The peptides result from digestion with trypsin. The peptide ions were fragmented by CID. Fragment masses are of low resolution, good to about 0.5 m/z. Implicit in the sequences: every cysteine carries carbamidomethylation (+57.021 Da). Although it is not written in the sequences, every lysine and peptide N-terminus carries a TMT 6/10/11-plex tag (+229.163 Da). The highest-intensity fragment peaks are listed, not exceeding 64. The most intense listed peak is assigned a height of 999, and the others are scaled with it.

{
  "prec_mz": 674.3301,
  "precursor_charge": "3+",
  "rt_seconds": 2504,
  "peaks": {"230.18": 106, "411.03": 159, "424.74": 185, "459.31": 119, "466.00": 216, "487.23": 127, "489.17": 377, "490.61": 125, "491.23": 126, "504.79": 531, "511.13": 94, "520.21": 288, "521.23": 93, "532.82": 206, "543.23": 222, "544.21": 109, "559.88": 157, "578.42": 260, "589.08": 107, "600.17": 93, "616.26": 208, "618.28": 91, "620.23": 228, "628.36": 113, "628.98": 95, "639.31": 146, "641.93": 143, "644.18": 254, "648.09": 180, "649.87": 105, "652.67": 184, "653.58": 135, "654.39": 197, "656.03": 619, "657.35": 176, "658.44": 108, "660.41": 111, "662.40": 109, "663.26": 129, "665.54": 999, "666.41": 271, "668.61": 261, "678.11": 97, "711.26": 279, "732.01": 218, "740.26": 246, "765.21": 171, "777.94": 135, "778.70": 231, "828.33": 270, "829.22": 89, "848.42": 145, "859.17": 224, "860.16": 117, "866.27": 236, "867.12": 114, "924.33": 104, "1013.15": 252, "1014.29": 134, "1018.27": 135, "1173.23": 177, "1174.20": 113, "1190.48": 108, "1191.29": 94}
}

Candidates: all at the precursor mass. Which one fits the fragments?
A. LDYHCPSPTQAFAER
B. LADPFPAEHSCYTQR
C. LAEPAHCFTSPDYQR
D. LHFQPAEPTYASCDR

The answer is C.

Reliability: 99%
What each peak is:
| m/z | ion |
|---|---|
| 466.00 | y3 |
| 678.11 | y5 |
| 765.21 | y6 |
| 866.27 | y7 |
| 656.03 | y10²⁺ |
| 543.23 | b3 |
| 711.26 | b5 |
| 848.42 | b6 |
| 504.79 | b7²⁺ |
| 628.98 | b9²⁺ |
| 778.70 | b12²⁺ |
| 924.33 | b14²⁺ |
| 663.26 | b10-H2O²⁺ |
| 424.74 | b6²⁺ or y7-H2O²⁺ |
| 867.12 | y7 isotope |